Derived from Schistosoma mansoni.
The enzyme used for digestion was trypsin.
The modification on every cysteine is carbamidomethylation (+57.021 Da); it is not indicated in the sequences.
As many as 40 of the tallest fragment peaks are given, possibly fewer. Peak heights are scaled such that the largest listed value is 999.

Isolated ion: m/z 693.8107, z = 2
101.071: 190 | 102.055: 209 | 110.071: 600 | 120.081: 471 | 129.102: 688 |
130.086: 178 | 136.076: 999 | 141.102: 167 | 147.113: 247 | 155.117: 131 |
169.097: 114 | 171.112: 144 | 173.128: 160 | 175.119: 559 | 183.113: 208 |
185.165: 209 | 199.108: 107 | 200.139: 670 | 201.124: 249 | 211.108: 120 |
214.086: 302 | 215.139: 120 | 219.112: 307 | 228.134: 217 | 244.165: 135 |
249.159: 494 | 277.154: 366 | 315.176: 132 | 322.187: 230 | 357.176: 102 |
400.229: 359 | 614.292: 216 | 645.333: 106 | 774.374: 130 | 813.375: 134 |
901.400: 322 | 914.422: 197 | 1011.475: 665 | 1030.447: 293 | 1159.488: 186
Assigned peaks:
- 175.119: y1 +R
- 322.187: y2 +F
- 614.292: y4 +YE
- 901.400: y7 +GTE
- 1030.447: y8 +E
- 1159.488: y9 +E
- 228.134: b2 +NL
- 357.176: b3 +E
- 211.108: b2-NH3
- 200.139: a2
- 102.055: immonium E
- 120.081: immonium F
- 136.076: immonium Y
Possible identities:
#1 NLEEGTEYEFR | 99%
Calculated mass: 1385.6099 Da | Precursor mass error: -2.2 ppm | Share of listed intensity explained: 40% | Cleavages seen: 6 of 10 | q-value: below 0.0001 | Measured neutral mass: 1385.607 Da